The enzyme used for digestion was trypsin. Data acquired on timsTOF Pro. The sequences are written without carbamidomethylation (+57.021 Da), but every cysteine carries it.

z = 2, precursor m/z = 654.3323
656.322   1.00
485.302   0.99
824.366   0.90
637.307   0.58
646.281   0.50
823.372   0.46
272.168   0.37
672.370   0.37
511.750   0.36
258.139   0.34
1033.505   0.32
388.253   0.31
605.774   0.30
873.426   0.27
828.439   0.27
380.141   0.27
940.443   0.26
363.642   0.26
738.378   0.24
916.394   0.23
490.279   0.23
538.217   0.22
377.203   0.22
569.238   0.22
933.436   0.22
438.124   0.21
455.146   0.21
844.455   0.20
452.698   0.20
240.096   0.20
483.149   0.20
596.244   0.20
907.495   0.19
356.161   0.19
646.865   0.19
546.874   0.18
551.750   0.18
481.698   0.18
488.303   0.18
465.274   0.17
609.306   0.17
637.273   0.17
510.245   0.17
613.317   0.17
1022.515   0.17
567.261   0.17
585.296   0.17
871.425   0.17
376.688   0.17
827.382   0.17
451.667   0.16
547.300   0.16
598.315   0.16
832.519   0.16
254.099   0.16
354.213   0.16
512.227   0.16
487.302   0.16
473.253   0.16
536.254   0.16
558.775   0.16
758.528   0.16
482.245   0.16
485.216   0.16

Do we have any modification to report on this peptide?
No, there is none to report.

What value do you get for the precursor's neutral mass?
Mass (neutral) 1306.650 Da, computed as (m/z − 1.00728) × 2.

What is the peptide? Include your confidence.
WVDHVADPLQK (firm)

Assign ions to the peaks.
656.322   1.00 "unassigned"
485.302   0.99 "y4"
824.366   0.90 "unassigned"
637.307   0.58 "b5"
646.281   0.50 "unassigned"
823.372   0.46 "b7"
272.168   0.37 "unassigned"
672.370   0.37 "unassigned"
511.750   0.36 "unassigned"
258.139   0.34 "y2-NH3"
1033.505   0.32 "b9"
388.253   0.31 "y3"
605.774   0.30 "unassigned"
873.426   0.27 "unassigned"
828.439   0.27 "unassigned"
380.141   0.27 "unassigned"
940.443   0.26 "unassigned"
363.642   0.26 "unassigned"
738.378   0.24 "unassigned"
916.394   0.23 "unassigned"
490.279   0.23 "unassigned"
538.217   0.22 "unassigned"
377.203   0.22 "y7-NH3++"
569.238   0.22 "unassigned"
933.436   0.22 "unassigned"
438.124   0.21 "unassigned"
455.146   0.21 "unassigned"
844.455   0.20 "unassigned"
452.698   0.20 "unassigned"
240.096   0.20 "unassigned"
483.149   0.20 "unassigned"
596.244   0.20 "unassigned"
907.495   0.19 "y8"
356.161   0.19 "unassigned"
646.865   0.19 "unassigned"
546.874   0.18 "unassigned"
551.750   0.18 "unassigned"
481.698   0.18 "unassigned"
488.303   0.18 "unassigned"
465.274   0.17 "unassigned"
609.306   0.17 "unassigned"
637.273   0.17 "unassigned"
510.245   0.17 "unassigned"
613.317   0.17 "unassigned"
1022.515   0.17 "y9"
567.261   0.17 "unassigned"
585.296   0.17 "unassigned"
871.425   0.17 "unassigned"
376.688   0.17 "unassigned"
827.382   0.17 "unassigned"
451.667   0.16 "unassigned"
547.300   0.16 "unassigned"
598.315   0.16 "unassigned"
832.519   0.16 "unassigned"
254.099   0.16 "unassigned"
354.213   0.16 "unassigned"
512.227   0.16 "unassigned"
487.302   0.16 "unassigned"
473.253   0.16 "unassigned"
536.254   0.16 "unassigned"
558.775   0.16 "unassigned"
758.528   0.16 "unassigned"
482.245   0.16 "unassigned"
485.216   0.16 "unassigned"

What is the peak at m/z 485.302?
Peak m/z 485.302 -> y4: the last 4 residues (PLQK), charge 1+.